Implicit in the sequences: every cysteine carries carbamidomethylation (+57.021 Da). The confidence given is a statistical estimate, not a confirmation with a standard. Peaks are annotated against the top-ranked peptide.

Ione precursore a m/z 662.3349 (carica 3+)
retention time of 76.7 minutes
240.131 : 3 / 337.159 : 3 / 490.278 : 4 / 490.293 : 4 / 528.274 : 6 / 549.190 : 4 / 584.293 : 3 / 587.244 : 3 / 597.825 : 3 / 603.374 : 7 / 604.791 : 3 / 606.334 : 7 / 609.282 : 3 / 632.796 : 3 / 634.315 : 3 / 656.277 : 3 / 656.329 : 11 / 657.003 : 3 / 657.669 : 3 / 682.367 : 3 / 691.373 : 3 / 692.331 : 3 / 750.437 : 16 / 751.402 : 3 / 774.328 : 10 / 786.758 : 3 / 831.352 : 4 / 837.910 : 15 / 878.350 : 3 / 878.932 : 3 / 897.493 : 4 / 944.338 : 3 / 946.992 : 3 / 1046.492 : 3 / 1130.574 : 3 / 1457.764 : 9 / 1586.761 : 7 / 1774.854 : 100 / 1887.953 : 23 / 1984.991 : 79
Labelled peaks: 490.293 y(4)+ | 603.374 y(5)+ | 750.437 y(6)+ | 897.493 y(7)+ | 606.334 y(10)++ | 1586.761 y(13)+ | 1774.854 y(15)+ | 1887.953 y(16)+ | 528.274 b(5)+ | 774.328 b(7)+ | 831.352 b(8)+ | 597.825 y(10)-NH3++ | 878.932 y(15)-H2O++ | 609.282 b(11)-H2O++ | 656.329 parent-H2O+++ | 1984.991 parent+
Plausible peptides:
1. PITSEMDGEKFFILTEK 99%
PTMs: none; Calculated mass: 1983.9863 Da; Precursor error: -1.7 ppm; Bonds covered: 10 of 16; Protein: Integral membrane protein TerC (Fjoh_2343, A5FHE0); Protein positions: 180-196; Species: Flavobacterium johnsoniae; Cleavage: one end was not made by the enzyme; Order not fixed by the main ion series: T3-S4, M6-D7, E9-K10, L14-K17

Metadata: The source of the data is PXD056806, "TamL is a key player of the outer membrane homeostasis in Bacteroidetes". The sample material stems from Flavobacterium johnsoniae. Recorded for this sample: medium: CYE medium. The digestion used trypsin. Analysis was carried out on timsTOF Pro.